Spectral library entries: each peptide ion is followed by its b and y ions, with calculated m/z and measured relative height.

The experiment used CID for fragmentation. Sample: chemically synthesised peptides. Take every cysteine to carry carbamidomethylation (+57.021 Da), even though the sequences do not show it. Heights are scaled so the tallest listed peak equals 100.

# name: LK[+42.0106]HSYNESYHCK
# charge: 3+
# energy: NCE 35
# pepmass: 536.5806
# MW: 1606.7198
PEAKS
mz: 222.605 rel_int: 3 ion: y3++
mz: 284.197 rel_int: 16 ion: b2
mz: 304.136 rel_int: 3 ion: y4++
mz: 307.143 rel_int: 11 ion: y2
mz: 336.179 rel_int: 3 ion: b5++
mz: 347.652 rel_int: 11 ion: y5++
mz: 393.201 rel_int: 4 ion: b6++
mz: 412.174 rel_int: 5 ion: y6++
mz: 421.256 rel_int: 10 ion: b3
mz: 444.202 rel_int: 15 ion: y3
mz: 457.722 rel_int: 13 ion: b7++
mz: 469.195 rel_int: 8 ion: y7++
mz: 501.238 rel_int: 16 ion: b8++
mz: 508.288 rel_int: 8 ion: b4
mz: 550.727 rel_int: 2 ion: y8++
mz: 582.770 rel_int: 1 ion: b9++
mz: 594.243 rel_int: 20 ion: y9++
mz: 607.266 rel_int: 12 ion: y4
mz: 651.299 rel_int: 11 ion: b10++
mz: 662.772 rel_int: 100 ion: y10++
mz: 671.351 rel_int: 9 ion: b5
mz: 694.298 rel_int: 17 ion: y5
mz: 731.314 rel_int: 7 ion: b11++
mz: 747.825 rel_int: 11 ion: y11++
mz: 785.394 rel_int: 4 ion: b6
mz: 823.340 rel_int: 4 ion: y6
mz: 914.437 rel_int: 5 ion: b7
mz: 937.383 rel_int: 4 ion: y7
mz: 1001.469 rel_int: 1 ion: b8
mz: 1100.447 rel_int: 2 ion: y8
mz: 1164.532 rel_int: 1 ion: b9
//

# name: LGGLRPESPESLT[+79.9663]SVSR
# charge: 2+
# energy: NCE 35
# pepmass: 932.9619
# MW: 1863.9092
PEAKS
mz: 262.151 rel_int: 2 ion: y2
mz: 341.218 rel_int: 2 ion: b4
mz: 361.219 rel_int: 9 ion: y3
mz: 405.727 rel_int: 3 ion: b8++
mz: 448.251 rel_int: 100 ion: y4
mz: 454.253 rel_int: 5 ion: b9++
mz: 479.716 rel_int: 4 ion: y8++
mz: 497.319 rel_int: 63 ion: b5
mz: 518.775 rel_int: 3 ion: b10++
mz: 528.242 rel_int: 2 ion: y9++
mz: 594.372 rel_int: 3 ion: b6
mz: 629.265 rel_int: 16 ion: y5
mz: 636.279 rel_int: 2 ion: y11++
mz: 684.806 rel_int: 3 ion: y12++
mz: 709.340 rel_int: 2 ion: b13++
mz: 723.415 rel_int: 59 ion: b7
mz: 742.349 rel_int: 15 ion: y6
mz: 762.856 rel_int: 15 ion: y13++
mz: 802.390 rel_int: 15 ion: b15++
mz: 810.447 rel_int: 36 ion: b8
mz: 819.398 rel_int: 19 ion: y14++
mz: 829.382 rel_int: 48 ion: y7
mz: 845.906 rel_int: 7 ion: b16++
mz: 847.909 rel_int: 41 ion: y15++
mz: 876.420 rel_int: 32 ion: y16++
mz: 907.500 rel_int: 16 ion: b9
mz: 958.424 rel_int: 6 ion: y8
mz: 1036.542 rel_int: 53 ion: b10
mz: 1055.477 rel_int: 23 ion: y9
mz: 1123.574 rel_int: 2 ion: b11
mz: 1142.509 rel_int: 25 ion: y10
mz: 1236.658 rel_int: 26 ion: b12
mz: 1271.552 rel_int: 9 ion: y11
mz: 1368.604 rel_int: 33 ion: y12
mz: 1417.672 rel_int: 10 ion: b13
mz: 1504.704 rel_int: 4 ion: b14
mz: 1524.705 rel_int: 2 ion: y13
mz: 1603.773 rel_int: 13 ion: b15
mz: 1690.805 rel_int: 4 ion: b16
//

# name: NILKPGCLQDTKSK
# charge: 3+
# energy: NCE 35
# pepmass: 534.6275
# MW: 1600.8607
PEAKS
mz: 228.134 rel_int: 10 ion: b2
mz: 234.145 rel_int: 1 ion: y2
mz: 341.218 rel_int: 6 ion: b3
mz: 410.232 rel_int: 1 ion: y7++
mz: 463.287 rel_int: 6 ion: y4
mz: 490.247 rel_int: 2 ion: y8++
mz: 512.784 rel_int: 2 ion: b9++
mz: 518.758 rel_int: 1 ion: y9++
mz: 567.285 rel_int: 55 ion: y10++
mz: 578.314 rel_int: 7 ion: y5
mz: 623.388 rel_int: 1 ion: b6
mz: 631.332 rel_int: 22 ion: y11++
mz: 684.869 rel_int: 1 ion: b12++
mz: 687.874 rel_int: 100 ion: y12++
mz: 706.373 rel_int: 4 ion: y6
mz: 728.385 rel_int: 2 ion: b13++
mz: 744.416 rel_int: 4 ion: y13++
mz: 783.418 rel_int: 1 ion: b7
mz: 1133.562 rel_int: 4 ion: y10
//

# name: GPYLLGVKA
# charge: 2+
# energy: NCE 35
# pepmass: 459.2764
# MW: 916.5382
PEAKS
mz: 155.081 rel_int: 8 ion: b2
mz: 218.150 rel_int: 44 ion: y2
mz: 317.218 rel_int: 9 ion: y3
mz: 318.145 rel_int: 28 ion: b3
mz: 374.240 rel_int: 100 ion: y4
mz: 382.239 rel_int: 12 ion: y7++
mz: 414.753 rel_int: 33 ion: b8++
mz: 431.229 rel_int: 60 ion: b4
mz: 487.324 rel_int: 73 ion: y5
mz: 544.313 rel_int: 87 ion: b5
mz: 600.408 rel_int: 39 ion: y6
mz: 601.334 rel_int: 24 ion: b6
mz: 700.403 rel_int: 98 ion: b7
mz: 763.471 rel_int: 32 ion: y7
mz: 828.498 rel_int: 11 ion: b8
//